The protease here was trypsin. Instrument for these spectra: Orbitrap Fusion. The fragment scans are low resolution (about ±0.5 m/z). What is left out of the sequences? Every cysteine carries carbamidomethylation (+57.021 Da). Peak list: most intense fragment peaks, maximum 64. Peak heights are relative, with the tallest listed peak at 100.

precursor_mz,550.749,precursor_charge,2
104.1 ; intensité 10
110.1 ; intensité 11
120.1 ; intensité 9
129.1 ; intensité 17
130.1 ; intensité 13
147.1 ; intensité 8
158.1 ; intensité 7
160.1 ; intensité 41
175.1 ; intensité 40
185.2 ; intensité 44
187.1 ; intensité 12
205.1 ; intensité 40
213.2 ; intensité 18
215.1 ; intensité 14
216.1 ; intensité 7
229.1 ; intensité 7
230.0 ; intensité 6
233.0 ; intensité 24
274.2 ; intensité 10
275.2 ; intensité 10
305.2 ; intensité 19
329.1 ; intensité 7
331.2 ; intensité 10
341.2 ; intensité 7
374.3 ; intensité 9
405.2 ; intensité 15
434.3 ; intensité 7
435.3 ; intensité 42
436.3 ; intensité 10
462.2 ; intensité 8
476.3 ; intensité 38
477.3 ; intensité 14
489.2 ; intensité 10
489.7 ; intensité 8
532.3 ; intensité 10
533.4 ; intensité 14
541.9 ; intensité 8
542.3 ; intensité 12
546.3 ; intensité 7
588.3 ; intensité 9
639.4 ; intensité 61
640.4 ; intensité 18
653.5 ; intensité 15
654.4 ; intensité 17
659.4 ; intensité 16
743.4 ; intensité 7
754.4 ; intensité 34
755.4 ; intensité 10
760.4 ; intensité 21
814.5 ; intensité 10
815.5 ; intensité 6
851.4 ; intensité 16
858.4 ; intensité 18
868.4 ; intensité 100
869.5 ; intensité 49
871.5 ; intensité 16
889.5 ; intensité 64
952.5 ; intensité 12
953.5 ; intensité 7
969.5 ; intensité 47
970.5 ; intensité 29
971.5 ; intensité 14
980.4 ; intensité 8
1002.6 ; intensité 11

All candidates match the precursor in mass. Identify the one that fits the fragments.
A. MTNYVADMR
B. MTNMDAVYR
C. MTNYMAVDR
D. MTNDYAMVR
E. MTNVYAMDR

Answer: D
Matched b and y ion counts: 6 for A, 6 for B, 6 for C, 11 for D and 6 for E.

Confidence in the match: almost certain, 99%
Peak labels:
158.1	y1-NH3
175.1	y1
205.1	a2
215.1	b2-H2O
233.0	b2
274.2	y2
329.1	b3-H2O
405.2	y3
462.2	b4
476.3	y4
477.3	y4+i
541.9	p-H2O(2+)
639.4	y5
640.4	y5+i
754.4	y6
755.4	y6+i
868.4	y7
869.5	y7+i
969.5	y8
970.5	y8+i